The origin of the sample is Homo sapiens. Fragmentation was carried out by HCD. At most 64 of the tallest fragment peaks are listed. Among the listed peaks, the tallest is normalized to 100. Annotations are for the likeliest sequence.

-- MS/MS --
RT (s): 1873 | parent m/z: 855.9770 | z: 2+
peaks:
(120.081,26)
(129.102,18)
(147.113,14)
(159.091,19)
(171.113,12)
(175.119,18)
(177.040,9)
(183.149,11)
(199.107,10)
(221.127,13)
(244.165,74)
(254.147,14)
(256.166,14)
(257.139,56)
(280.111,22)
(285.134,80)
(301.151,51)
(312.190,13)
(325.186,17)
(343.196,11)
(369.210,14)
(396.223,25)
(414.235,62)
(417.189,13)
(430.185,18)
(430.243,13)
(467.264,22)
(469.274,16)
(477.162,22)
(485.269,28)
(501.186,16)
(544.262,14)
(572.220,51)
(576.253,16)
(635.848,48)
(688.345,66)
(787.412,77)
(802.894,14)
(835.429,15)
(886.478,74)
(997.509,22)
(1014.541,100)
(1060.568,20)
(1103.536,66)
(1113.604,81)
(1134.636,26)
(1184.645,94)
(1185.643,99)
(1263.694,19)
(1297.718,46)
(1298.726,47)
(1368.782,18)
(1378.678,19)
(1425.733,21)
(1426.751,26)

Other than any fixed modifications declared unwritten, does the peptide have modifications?
No reportable modification.

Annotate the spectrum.
y1-H2O (129.102), y1 (147.113), immonium W (159.091), b2 (171.113), y2 (244.165), b3-H2O (254.147), int AAL (256.166), int GTAA (301.151), b4-H2O (325.186), b4 (343.196), b5-H2O (396.223), b5 (414.235), y3 (430.243), y6 (688.345), y7 (787.412), y8 (886.478), y9-NH3 (997.509), y9 (1014.541), y10 (1113.604), y11 (1184.645), y11 M+1 (1185.643), b14-H2O (1263.694), y12 (1297.718), y12 M+1 (1298.726), y13 (1368.782)

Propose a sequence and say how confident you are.
IGTAALAVQVVGSNWPK, very high

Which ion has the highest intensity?
That peak, m/z 1014.541, is y9: the last 9 residues (QVVGSNWPK), charge 1+.